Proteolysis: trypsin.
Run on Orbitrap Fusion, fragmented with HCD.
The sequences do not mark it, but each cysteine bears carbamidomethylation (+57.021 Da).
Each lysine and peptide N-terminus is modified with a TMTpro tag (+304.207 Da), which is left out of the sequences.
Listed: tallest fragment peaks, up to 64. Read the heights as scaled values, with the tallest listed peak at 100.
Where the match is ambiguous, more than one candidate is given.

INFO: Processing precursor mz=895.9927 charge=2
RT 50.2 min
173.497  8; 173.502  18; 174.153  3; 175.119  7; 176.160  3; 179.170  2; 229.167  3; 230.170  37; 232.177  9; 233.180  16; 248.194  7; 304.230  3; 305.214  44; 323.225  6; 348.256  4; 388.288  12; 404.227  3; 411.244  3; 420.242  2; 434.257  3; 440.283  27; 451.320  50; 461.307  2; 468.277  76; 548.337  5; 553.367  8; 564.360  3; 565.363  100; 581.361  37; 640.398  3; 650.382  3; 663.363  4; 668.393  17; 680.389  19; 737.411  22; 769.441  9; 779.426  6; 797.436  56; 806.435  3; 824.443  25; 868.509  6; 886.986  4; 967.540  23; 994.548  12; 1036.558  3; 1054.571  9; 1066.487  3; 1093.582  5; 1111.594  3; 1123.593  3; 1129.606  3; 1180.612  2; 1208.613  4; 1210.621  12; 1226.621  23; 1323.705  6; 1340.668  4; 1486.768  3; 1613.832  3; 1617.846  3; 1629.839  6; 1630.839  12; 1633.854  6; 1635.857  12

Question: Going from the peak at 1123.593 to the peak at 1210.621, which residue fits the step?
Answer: Observed difference: 87.028. Matching residue: serine (S). Residue mass: 87.032.

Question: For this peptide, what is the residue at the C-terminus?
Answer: K (lysine).

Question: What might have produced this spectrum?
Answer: YLSEVASGDNK
Chance of being right: 99%

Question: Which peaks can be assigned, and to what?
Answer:
tag ion: 305.214
a1: 440.283
y1: 451.320
b1: 468.277
y2-NH3: 548.337
a2: 553.367
y2: 565.363
b2: 581.361
a3: 640.398
b3-H2O: 650.382
y3-NH3: 663.363
b3: 668.393
y3: 680.389
y4: 737.411
a4: 769.441
b4-H2O: 779.426
b4: 797.436
y5-H2O: 806.435
y5: 824.443
prec-H2O²⁺: 886.986
b6: 967.540
y7: 994.548
b7-H2O: 1036.558
b7: 1054.571
b8-H2O: 1093.582
b8: 1111.594
y8: 1123.593
b9-H2O: 1208.613
y9: 1210.621
b9: 1226.621
y10: 1323.705
b10: 1340.668

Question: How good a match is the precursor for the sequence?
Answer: Calc. m/z 895.9926, error +0.1 ppm.

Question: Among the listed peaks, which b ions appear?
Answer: b1, b2, b3, b4, b6, b7, b8, b9 and b10.